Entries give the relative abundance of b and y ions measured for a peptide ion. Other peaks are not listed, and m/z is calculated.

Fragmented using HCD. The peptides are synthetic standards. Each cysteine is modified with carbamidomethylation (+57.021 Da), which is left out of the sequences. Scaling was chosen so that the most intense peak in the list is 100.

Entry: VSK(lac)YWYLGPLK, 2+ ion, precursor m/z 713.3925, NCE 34
147.113	51 "y_1",
187.108	12 "b_2",
260.197	9 "y_2",
357.250	44 "y_3",
387.224	19 "b_3",
414.271	100 "y_4",
527.355	49 "y_5",
690.419	42 "y_6",
876.498	53 "y_7",
1039.561	41 "y_8"

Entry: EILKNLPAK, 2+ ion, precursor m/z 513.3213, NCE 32
147.113	58 "y_1",
218.150	26 "y_2",
243.134	42 "b_2",
315.203	100 "y_3",
335.716	13 "y_6(2+)",
356.224	16 "b_6(2+)",
392.258	40 "y_7(2+)",
428.287	18 "y_4",
448.800	17 "y_8(2+)",
484.313	2 "b_4",
542.330	43 "y_5",
598.356	9 "b_5",
670.425	59 "y_6",
711.440	17 "b_6",
783.509	71 "y_7",
808.493	2 "b_7",
879.530	7 "b_8"

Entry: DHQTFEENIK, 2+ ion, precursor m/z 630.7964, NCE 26
147.113	13 "y_1",
253.093	100 "b_2",
260.197	5 "y_2",
374.240	8 "y_3",
381.152	34 "b_3",
482.199	10 "b_4",
501.202	1 "b_8(2+)",
503.282	9 "y_4",
573.283	39 "y_9(2+)",
629.268	4 "b_5",
632.325	10 "y_5",
758.310	8 "b_6",
779.393	19 "y_6",
880.441	57 "y_7",
887.353	7 "b_7",
1001.396	15 "b_8",
1008.500	65 "y_8",
1114.480	12 "b_9"

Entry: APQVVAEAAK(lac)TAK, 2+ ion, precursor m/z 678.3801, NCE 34
147.113	31 "y_1",
169.097	15 "b_2",
218.150	6 "y_2",
297.156	34 "b_3",
319.198	19 "y_3",
396.224	44 "b_4",
495.293	12 "b_5",
519.314	17 "y_4",
566.330	4 "b_6",
590.351	15 "y_5",
642.862	13 "y_12(2+)",
661.388	30 "y_6",
695.372	3 "b_7",
766.409	3 "b_8",
790.430	34 "y_7",
861.468	97 "y_8",
960.536	100 "y_9",
1059.604	52 "y_10",
1187.663	24 "y_11",
1209.647	8 "b_12",
1284.716	1 "y_12"

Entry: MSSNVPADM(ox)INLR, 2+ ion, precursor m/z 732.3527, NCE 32
175.119	3 "y_1",
219.080	8 "b_2",
306.112	1 "b_3",
402.246	2 "y_3",
420.155	12 "b_4",
473.245	18 "y_8(2+)",
515.330	2 "y_4",
519.223	15 "b_5",
522.779	1 "y_9(2+)",
662.365	6 "y_5",
777.392	3 "y_6",
848.429	6 "y_7",
945.482	100 "y_8",
1044.551	4 "y_9",
1158.594	1 "y_10",
1245.626	2 "y_11"

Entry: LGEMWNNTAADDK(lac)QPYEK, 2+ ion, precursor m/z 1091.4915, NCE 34
147.113	5 "y_1",
171.113	14 "b_2",
276.155	14 "y_2",
300.155	39 "b_3",
431.196	5 "b_4",
439.219	11 "y_3",
536.271	100 "y_4",
979.473	7 "y_7",
1094.500	7 "y_8",
1165.537	15 "y_9",
1236.574	10 "y_10",
1565.708	7 "y_13"